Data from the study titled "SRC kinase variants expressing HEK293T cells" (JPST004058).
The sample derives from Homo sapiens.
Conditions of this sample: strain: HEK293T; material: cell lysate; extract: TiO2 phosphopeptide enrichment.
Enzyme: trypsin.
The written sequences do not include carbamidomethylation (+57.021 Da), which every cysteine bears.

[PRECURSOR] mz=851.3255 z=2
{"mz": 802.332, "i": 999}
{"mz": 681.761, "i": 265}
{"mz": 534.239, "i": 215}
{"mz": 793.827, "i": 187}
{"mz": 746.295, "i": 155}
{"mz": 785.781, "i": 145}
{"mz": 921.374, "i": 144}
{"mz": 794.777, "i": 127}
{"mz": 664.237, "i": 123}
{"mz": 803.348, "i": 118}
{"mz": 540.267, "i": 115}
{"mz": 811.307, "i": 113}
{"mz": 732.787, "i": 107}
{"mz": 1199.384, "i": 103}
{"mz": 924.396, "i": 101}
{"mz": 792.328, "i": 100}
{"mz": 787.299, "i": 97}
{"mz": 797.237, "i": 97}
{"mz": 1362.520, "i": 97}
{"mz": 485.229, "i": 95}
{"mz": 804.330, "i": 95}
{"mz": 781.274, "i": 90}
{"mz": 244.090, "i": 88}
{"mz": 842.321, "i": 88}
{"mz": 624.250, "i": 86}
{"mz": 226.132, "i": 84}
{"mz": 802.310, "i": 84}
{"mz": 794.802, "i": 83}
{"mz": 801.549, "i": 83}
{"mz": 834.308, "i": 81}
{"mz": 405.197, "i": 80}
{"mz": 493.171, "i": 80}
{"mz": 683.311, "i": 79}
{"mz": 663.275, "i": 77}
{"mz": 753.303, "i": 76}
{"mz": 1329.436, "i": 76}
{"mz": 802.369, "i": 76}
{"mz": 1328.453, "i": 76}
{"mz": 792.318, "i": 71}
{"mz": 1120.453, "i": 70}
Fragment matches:
802.332: precursor-98(2+)
681.761: y11-98(2+)
534.239: y4
785.781: y12-18(2+)
921.374: y7
794.777: y12(2+)
664.237: y10-18(2+)
1199.384: y9-18
792.328: y6
1362.520: y11-98
485.229: b4
781.274: b6
244.090: internal QD
842.321: precursor-18(2+)
624.250: y10-98(2+)
405.197: y3
683.311: b6-98
663.275: y5
1328.453: y10-17
Shortlist:
- IQDQS(ph)EEEEEEEK, confident
Calculated mass: 1700.6302 Da; Error: +3.7 ppm; Matched intensity: 60%; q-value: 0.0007; Taxon: Homo sapiens; Measured neutral mass: 1700.636 Da; Termini: one end was not made by the enzyme; Order taken from the database: Q2-Q4, S5-E6, E11-K13